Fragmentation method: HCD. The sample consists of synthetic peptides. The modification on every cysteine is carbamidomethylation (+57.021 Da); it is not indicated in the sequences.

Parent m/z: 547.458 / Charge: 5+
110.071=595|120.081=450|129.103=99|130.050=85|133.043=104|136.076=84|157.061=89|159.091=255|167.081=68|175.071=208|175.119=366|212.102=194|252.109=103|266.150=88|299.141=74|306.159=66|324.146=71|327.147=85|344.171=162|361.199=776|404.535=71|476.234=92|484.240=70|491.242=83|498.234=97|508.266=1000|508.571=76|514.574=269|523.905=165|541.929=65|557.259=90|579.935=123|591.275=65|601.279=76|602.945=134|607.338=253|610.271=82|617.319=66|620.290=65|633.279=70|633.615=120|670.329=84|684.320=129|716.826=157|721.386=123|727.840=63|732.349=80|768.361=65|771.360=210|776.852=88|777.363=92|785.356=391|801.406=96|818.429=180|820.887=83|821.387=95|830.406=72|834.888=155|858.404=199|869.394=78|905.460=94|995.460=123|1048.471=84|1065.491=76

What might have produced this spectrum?
DSQARGTAAHWHGGHVCSPNVFWR (confidence 0.99)

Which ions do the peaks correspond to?
175.119,y1
361.199,y2
508.266,y3
607.338,y4
818.429,y6
905.460,y7
1065.491,y8
858.404,b9
995.460,b10
498.234,b10^2
591.275,b11^2
716.826,b14^2
785.356,b15^2
523.905,b15^3
834.888,b16^2
610.271,b17^3
344.171,y2-NH3
491.242,y3-NH3
801.406,y6-NH3
1048.471,y8-NH3
299.141,b6-H2O^2
175.071,a2
830.406,a9
212.102,internal PN
252.109,internal HGG
324.146,internal HW
110.071,Imm-H
120.081,Imm-F
133.043,Imm-C(cam)
159.091,Imm-W

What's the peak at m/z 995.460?
The ion at m/z 995.460 is b10, corresponding to the first 10 residues (DSQARGTAAH), charge 1+.

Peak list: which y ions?
y1, y2, y3, y4, y6, y7 and y8.

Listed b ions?
b9, b10, b11, b14, b15, b16 and b17.

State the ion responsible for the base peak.
The peak at m/z 508.266 is the ion y3, which here means the last 3 residues (FWR), charge 1+.